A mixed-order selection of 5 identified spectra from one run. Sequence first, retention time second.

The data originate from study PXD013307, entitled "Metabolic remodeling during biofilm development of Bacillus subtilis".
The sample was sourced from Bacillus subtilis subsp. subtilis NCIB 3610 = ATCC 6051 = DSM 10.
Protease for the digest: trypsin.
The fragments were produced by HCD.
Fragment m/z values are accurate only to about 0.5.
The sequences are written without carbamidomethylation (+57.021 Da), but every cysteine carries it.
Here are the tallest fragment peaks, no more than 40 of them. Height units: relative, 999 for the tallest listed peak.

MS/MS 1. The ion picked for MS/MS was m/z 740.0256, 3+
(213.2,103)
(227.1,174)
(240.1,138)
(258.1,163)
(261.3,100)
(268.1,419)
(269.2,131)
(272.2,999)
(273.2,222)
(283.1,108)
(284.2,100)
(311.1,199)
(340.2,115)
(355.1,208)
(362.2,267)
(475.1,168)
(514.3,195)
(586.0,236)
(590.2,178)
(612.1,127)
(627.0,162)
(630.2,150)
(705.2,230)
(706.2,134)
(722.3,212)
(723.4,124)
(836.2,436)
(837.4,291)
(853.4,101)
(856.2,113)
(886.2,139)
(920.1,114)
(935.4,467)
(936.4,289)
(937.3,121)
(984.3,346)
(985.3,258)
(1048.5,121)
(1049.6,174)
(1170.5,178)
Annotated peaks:
m/z 362.2: y3
m/z 475.1: y4
m/z 590.2: y5
m/z 705.2: y6
m/z 836.2: y7
m/z 935.4: y8
m/z 1048.5: y9
m/z 630.2: b7
m/z 856.2: b9
m/z 984.3: b10
m/z 1170.5: b11
m/z 586.0: b11^2+
m/z 268.1: b3-18
m/z 612.1: b7-18
m/z 920.1: b17-18^2+
m/z 258.1: a3 or y2-17
m/z 706.2: y6 isotope
m/z 837.4: y7 isotope
m/z 936.4: y8 isotope
m/z 985.3: b10 isotope
Call: MPGGVSTPEQWLVMDDLSQK
Est. probability: 0.99
tR = 54.9 min

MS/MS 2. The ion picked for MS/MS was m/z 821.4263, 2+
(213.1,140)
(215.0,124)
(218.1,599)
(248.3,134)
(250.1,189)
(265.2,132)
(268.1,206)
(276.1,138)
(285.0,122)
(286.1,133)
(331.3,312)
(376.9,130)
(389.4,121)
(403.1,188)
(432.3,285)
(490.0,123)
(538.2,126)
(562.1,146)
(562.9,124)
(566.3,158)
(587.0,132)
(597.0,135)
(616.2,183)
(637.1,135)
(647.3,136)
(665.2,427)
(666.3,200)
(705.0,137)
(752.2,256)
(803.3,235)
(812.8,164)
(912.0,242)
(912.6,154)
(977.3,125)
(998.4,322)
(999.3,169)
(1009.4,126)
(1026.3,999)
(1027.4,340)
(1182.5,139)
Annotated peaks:
m/z 218.1: y2
m/z 331.3: y3
m/z 432.3: y4
m/z 616.2: y6
m/z 977.3: y9
m/z 403.1: b3
m/z 566.3: b4
m/z 665.2: b5
m/z 752.2: b6
m/z 1026.3: b8
m/z 286.1: b2-18
m/z 647.3: b5-18
m/z 1009.4: b8-17
m/z 276.1: a2
m/z 538.2: a4
m/z 1182.5: a10
m/z 666.3: b5 isotope
m/z 1027.4: b8 isotope
Call: RFVYVSCNPSTLAK
Est. probability: 0.99
tR = 33.1 min

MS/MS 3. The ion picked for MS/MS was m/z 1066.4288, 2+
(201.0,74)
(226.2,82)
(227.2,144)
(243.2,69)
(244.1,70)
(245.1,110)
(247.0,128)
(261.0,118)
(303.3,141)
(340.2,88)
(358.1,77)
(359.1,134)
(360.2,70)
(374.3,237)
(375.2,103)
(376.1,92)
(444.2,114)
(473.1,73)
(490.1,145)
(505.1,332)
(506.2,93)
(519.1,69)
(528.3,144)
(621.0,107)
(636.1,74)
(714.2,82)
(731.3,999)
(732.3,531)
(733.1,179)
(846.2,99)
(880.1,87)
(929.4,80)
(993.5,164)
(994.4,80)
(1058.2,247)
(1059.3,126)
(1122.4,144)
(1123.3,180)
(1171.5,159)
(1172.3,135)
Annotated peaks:
m/z 303.3: y2
m/z 374.3: y3
m/z 505.1: y4
m/z 731.3: y6
m/z 846.2: y7
m/z 993.5: y8
m/z 1122.4: y9
m/z 247.0: b2
m/z 490.1: b4
m/z 621.0: b5
m/z 714.2: y6-17
m/z 358.1: b3-18
m/z 473.1: b4-17
m/z 880.1: b7-17
m/z 506.2: y4 isotope
m/z 732.3: y6 isotope
m/z 994.4: y8 isotope
Call: MDENMEFLEM(+15.99)DPEMAQR
Est. probability: 0.99
tR = 43.6 min

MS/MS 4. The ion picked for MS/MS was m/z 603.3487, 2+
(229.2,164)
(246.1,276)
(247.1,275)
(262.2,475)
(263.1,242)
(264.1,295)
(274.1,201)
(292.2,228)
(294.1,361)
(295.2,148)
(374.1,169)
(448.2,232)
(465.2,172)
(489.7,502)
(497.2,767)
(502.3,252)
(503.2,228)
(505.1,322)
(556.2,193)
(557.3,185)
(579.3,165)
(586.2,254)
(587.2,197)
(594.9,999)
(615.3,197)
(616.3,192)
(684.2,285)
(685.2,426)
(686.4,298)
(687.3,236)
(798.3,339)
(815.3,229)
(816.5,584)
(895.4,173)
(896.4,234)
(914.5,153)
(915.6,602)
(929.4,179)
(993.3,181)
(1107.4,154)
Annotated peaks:
m/z 502.3: y4
m/z 615.3: y5
m/z 815.3: y7
m/z 914.5: y8
m/z 292.2: b2
m/z 274.1: b2-18
m/z 374.1: b3-17
m/z 264.1: a2
Call: QYVEALTILR
Est. probability: 0.99
tR = 46.9 min

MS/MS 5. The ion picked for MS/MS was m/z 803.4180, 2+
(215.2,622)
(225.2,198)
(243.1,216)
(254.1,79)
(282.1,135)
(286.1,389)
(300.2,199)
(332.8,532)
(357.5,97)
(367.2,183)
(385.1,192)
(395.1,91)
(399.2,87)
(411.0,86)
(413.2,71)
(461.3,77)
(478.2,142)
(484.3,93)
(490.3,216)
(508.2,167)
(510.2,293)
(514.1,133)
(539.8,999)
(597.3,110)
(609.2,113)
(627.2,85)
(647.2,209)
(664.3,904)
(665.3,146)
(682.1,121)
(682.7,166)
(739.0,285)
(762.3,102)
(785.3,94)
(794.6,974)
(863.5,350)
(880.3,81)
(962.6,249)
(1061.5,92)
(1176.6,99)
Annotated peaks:
m/z 478.2: y3
m/z 664.3: y5
m/z 880.3: y7
m/z 490.3: y8^2+
m/z 539.8: y9^2+
m/z 597.3: y10^2+
m/z 682.7: y12^2+
m/z 739.0: y13^2+
m/z 243.1: b2
m/z 300.2: b3
m/z 413.2: b4
m/z 627.2: b6
m/z 461.3: y3-17
m/z 762.3: y6-17
m/z 863.5: y7-17
m/z 1061.5: y9-17
m/z 1176.6: y10-17
m/z 225.2: b2-18
m/z 282.1: b3-18
m/z 395.1: b4-18
m/z 510.2: b5-18
m/z 609.2: b6-18
m/z 215.2: a2
m/z 385.1: a4
m/z 794.6: p-18^2+
m/z 665.3: y5 isotope
Call: EIGLDVVTDGEFRR
Est. probability: 0.99
tR = 41.9 min